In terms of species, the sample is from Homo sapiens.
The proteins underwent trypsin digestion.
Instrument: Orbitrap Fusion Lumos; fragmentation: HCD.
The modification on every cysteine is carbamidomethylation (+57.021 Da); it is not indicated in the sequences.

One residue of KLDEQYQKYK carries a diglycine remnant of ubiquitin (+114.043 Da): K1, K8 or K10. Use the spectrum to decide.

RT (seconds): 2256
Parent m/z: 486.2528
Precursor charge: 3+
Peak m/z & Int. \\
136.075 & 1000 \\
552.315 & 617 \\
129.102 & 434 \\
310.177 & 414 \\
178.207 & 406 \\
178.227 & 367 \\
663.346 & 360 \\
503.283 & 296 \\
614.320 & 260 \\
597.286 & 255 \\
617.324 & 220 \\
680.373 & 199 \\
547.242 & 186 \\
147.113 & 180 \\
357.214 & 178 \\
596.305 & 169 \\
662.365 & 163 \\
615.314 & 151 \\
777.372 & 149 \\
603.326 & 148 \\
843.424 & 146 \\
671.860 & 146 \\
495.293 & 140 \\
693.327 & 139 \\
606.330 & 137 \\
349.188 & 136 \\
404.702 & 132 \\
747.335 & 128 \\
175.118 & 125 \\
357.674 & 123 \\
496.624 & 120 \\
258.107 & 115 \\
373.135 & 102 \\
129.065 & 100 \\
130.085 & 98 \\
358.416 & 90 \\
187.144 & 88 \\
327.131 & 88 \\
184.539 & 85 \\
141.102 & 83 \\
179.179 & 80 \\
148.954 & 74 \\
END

When tested against y1 at 147.113 and y2 at 310.177, the placement at K8 holds and the placement at K10 does not. Agreement with y3 at 552.315, b5 at 614.320 and y4 at 680.373 is found for K8 but not for K1. The site of modification is K8; the peptide is KLDEQYQK[GG]YK.

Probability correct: 0.99
Assigned peaks:
y1	147.113
y2	310.177
y3	552.315
y4	680.373
b3	357.214
b5	614.320
b6	777.372
y1-H2O	129.102
y1-NH3	130.085
y4-H2O	662.365
y4-NH3	663.346
b5-H2O	596.305
b5-NH3	597.286
int EQ	258.107
int DEQ	373.135
imm(Y)	136.075